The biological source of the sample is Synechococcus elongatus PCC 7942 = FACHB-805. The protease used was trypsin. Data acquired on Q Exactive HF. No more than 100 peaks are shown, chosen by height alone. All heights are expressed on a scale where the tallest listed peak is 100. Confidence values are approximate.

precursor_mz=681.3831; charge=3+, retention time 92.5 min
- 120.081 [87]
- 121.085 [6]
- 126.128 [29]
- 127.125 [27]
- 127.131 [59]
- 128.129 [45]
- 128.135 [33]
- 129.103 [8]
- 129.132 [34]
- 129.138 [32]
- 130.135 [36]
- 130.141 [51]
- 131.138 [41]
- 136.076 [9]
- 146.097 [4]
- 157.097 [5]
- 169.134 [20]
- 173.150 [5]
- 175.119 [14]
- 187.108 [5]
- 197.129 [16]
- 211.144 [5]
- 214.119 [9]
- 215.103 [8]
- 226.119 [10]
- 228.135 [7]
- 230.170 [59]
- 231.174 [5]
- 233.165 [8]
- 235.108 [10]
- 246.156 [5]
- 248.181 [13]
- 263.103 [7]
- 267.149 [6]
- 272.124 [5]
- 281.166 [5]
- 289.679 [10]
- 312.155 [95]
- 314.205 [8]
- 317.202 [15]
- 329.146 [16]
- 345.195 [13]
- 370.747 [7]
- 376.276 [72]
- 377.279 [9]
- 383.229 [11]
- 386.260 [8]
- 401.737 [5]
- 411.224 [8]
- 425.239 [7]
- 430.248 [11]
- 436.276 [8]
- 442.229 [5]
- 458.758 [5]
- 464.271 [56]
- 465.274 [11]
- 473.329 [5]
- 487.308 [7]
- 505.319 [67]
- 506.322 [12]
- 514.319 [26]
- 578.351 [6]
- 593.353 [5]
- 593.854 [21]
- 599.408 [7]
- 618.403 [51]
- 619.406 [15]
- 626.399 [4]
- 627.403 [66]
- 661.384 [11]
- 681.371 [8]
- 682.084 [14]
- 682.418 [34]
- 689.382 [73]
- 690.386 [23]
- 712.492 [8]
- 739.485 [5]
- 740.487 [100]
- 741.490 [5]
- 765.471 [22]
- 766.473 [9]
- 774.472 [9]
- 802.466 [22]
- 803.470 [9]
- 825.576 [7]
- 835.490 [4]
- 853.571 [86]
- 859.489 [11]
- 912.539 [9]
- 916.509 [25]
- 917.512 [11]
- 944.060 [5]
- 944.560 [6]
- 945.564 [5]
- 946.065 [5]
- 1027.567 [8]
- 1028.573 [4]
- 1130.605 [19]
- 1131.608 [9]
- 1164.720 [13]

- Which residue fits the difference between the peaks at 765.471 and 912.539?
  Taking the difference yields 147.068, in agreement with phenylalanine (F), residue mass 147.068.

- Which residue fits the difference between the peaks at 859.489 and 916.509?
  The separation is 57.020, consistent with glycine (G) at residue mass 57.021.

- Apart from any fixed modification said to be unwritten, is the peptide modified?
  Yes, it has a TMT 6/10/11-plex tag on the N-terminus and a TMT 6/10/11-plex tag on K14.

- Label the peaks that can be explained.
  120.08 -> immonium F, 689.38 -> b4, 376.28 -> y1, 505.32 -> y2, 127.13 -> reporter ion, 230.17 -> cleaved tag, 464.27 -> b2, 130.14 -> reporter ion, 618.40 -> y3, 128.13 -> reporter ion, 131.14 -> reporter ion, 130.14 -> reporter ion, 129.13 -> reporter ion, 128.14 -> reporter ion, 129.14 -> reporter ion, 126.13 -> reporter ion, 127.13 -> reporter ion, 916.51 -> b7, 690.39 -> b4 isotope, 765.47 -> y4, 802.47 -> b5, 1130.61 -> b9, 329.15 -> internal-GGVD, 619.41 -> y3 isotope, 317.20 -> b1, 506.32 -> y2 isotope, 661.38 -> a4, 465.27 -> b2 isotope, 917.51 -> b7 isotope, 859.49 -> b6, 1131.61 -> b9 isotope, 766.47 -> y4 isotope, 214.12 -> internal-GGV, 912.54 -> y5, 803.47 -> b5 isotope, 377.28 -> y1 isotope, 774.47 -> a5, 436.28 -> a2, 1027.57 -> y6, 487.31 -> y2-H2O, 228.14 -> internal-IGG, 121.09 -> immonium F isotope, 272.12 -> internal-GVD, 231.17 -> cleaved tag isotope, 1028.57 -> y6 isotope

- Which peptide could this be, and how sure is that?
  [TMT6plex]-SFPQIGGVDFFLEK[TMT6plex] (confidence 99%)

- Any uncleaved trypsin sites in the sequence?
  No missed cleavages.